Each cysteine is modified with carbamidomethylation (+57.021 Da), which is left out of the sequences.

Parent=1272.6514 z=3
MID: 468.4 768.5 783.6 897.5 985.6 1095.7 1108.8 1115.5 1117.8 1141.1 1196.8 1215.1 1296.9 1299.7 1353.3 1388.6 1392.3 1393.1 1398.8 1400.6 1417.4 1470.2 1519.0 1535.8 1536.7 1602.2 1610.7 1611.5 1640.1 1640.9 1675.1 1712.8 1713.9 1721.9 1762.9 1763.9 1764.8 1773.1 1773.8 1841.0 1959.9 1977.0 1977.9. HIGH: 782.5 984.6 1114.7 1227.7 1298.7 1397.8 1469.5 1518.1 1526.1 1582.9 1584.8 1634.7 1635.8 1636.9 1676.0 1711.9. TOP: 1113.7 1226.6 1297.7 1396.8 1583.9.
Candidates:
- VFQYIDLHQDEFVQTLKEWVAIESDSVQPVPR, probability 99%
Modified residues: none; Chemical formula: C175H263N43O53; Matched intensity: 73%; Bond coverage: 21 of 31; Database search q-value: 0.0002; Species: Homo sapiens
Interpreted peaks:
y(4) 468.4
y(7) 782.5
y(8) 897.5
y(9) 984.6
y(10) 1113.7
y(11) 1226.6
y(12) 1297.7
y(13) 1396.8
y(14) 1582.9
y(15) 1711.9
y(20)²⁺ 1141.1
y(24)²⁺ 1400.6
y(25)²⁺ 1469.5
y(26)²⁺ 1526.1
y(28)²⁺ 1640.1
b(11) 1388.6
b(12) 1535.8
b(12)²⁺ 768.5
b(13) 1634.7
b(14) 1762.9
b(16) 1977.0
b(18)²⁺ 1117.8
b(25)²⁺ 1518.1
b(27)²⁺ 1610.7
b(28)²⁺ 1675.1
b(30)²⁺ 1773.1
b(16)-NH3 1959.9
b(18)-H2O²⁺ 1108.8
y(21)²⁺ or b(31)³⁺ 1215.1
y(7)+i 783.6
y(9)+i 985.6
y(10)+i 1114.7
y(11)+i 1227.7
y(12)+i 1298.7
y(13)+i 1397.8
b(12)+i 1536.7
b(13)+i 1635.8
y(15)+i 1712.8
b(14)+i 1763.9
b(16)+i 1977.9

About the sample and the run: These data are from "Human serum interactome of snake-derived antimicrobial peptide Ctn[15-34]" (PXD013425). In terms of species, the sample is from Homo sapiens. Enzyme used for proteolysis: trypsin. Acquired on LTQ Orbitrap Velos with CID. Fragment tolerance: 0.5 m/z.